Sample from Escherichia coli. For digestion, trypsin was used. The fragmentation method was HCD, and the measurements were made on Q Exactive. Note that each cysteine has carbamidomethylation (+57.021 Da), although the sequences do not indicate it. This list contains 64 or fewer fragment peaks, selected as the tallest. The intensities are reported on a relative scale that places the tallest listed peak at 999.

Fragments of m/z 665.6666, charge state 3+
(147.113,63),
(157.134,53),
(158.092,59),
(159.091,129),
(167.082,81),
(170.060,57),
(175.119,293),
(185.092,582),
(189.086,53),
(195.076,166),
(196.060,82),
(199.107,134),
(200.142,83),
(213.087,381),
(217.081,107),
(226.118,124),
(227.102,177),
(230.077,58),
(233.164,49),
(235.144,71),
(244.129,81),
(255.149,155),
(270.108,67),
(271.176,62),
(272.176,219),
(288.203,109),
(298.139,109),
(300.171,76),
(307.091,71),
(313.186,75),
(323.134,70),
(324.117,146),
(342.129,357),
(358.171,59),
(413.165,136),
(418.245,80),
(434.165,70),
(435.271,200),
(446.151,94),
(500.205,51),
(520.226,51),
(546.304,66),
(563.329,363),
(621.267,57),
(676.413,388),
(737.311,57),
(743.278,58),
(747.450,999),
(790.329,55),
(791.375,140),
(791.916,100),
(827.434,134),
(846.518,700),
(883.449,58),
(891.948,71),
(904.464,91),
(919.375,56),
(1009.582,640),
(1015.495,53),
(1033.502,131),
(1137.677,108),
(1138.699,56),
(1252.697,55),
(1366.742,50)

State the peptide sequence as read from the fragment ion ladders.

Converting the precursor at m/z 665.6666 (3+) to neutral mass gives 1993.978 Da.

Beginning at water plus a proton (19.018), read the y ions from the C-terminus:
y1 175.119: +156.101 = R
y2 288.203: +113.084 = L/I
y3 435.271: +147.068 = F
y4 563.329: +128.058 = Q
y5 676.413: +113.084 = L/I
y6 747.450: +71.037 = A
y7 846.518: +99.068 = V
y8 1009.582: +163.064 = Y
y9 1137.677: +128.095 = K
y10 1252.697: +115.020 = D
y11 1366.742: +114.045 = N
Taking the last y ion from MH+ leaves 628.24 = an unread stretch

b ions read from the N-terminal end; the starting point is a proton (1.007):
b2 213.087: +212.080 = possibly D + P (order not shown)
b3 342.129: +129.042 = E
b4 413.165: +71.036 = A
b? 743.278: +330.113 = an unread stretch

Joining the ladders at b 413.165 and y 1366.742: 216.09 = possibly D + T, or E + S (order not shown)

Together the steps give {212.080}EA{216.09}NDKYVALQFLR, with each open stretch written as its mass. Any L could be I.

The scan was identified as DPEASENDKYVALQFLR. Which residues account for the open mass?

Gap 212.080 -> DP (212.080)
Gap 216.09 -> SE (216.075)
The whole peptide comes to 1993.975 Da, against 1993.978 measured.

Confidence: 99%
Annotated peaks: y1-NH3 (158.092), y1 (175.119), a2 (185.092), int SE-CO (189.086), b2-H2O (195.076), int PE-CO (199.107), b2 (213.087), int SE (217.081), int PE (227.102), int ND (230.077), int DK (244.129), y2-NH3 (271.176), y2 (288.203), int PEA (298.139), int ALQ (313.186), b3-H2O (324.117), b3 (342.129), int NDK (358.171), b4 (413.165), y3-NH3 (418.245), y3 (435.271), int SEND (446.151), y4-NH3 (546.304), y4 (563.329), y5 (676.413), b7 (743.278), y6 (747.450), y13++ (791.916), y14++ (827.434), y7 (846.518), y15++ (891.948), y8 (1009.582), y9 (1137.677), y10 (1252.697), y11 (1366.742)